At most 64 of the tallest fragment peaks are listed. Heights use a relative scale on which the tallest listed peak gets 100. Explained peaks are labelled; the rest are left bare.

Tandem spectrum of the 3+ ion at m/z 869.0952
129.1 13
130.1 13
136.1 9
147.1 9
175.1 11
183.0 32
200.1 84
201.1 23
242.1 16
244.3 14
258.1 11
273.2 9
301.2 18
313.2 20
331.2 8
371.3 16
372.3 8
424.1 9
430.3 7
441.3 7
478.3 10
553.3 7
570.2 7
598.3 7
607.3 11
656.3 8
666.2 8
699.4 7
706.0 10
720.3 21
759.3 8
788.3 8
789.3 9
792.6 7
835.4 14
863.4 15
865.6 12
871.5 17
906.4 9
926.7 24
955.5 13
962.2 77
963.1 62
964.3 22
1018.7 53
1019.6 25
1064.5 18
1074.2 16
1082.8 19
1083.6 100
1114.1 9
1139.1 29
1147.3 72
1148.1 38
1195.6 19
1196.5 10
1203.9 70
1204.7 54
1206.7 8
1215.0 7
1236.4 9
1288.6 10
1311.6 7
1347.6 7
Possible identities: unassigned
Neutral mass: 2604.264 Da

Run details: The peptides come from proteins digested with trypsin. The spectra come from Orbitrap Fusion, and fragmentation was by HCD. Low-resolution MS/MS; allow 0.5 m/z on fragment masses.